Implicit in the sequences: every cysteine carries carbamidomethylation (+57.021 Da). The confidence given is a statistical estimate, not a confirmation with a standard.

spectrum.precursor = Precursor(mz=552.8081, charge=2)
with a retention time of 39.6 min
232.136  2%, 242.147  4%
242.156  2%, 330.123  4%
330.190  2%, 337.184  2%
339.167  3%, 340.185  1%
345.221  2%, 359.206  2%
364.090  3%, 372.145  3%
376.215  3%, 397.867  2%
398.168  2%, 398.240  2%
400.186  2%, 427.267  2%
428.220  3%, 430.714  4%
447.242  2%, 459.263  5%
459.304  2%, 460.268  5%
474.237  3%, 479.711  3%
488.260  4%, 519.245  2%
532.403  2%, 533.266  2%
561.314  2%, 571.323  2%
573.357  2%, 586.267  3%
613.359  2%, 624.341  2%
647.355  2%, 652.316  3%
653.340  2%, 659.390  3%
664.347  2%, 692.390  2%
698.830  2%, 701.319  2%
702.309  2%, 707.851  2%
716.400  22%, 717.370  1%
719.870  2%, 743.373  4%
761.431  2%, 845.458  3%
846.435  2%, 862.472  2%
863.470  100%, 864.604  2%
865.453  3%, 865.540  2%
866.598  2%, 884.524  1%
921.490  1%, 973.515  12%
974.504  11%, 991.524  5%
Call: IQFGSLNIGR - near certain
Modifications: none
Molecular formula: C49H81N15O14
Theoretical neutral mass: 1103.6087 Da
Mass error: -6.4 ppm
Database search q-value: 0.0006
Taxon: Caulobacter vibrioides
Cleavage: one end was not made by the enzyme
Residues whose order the peaks leave open: G9-R10
Matched peaks: y2 +GR (232.136); y3 +I (345.221); y4 +N (459.263); y6^2 +SL (330.190); y7 +G (716.400); y8 +F (863.470); y9 +Q (991.524); b2 +IQ (242.147); b5 +FGS (533.266); y8-H2O (845.458); y8-NH3 (846.435); y9-H2O (973.515); y9-NH3 (974.504); b4-H2O (428.220); b7-NH3 (743.373)

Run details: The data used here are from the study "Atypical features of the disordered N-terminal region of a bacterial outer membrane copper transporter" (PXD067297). The origin of the sample is Caulobacter vibrioides NA1000. Recorded for this sample: strain: NA1000; medium: PYE. For digestion, trypsin was used. Mass spectrometer: timsTOF Pro.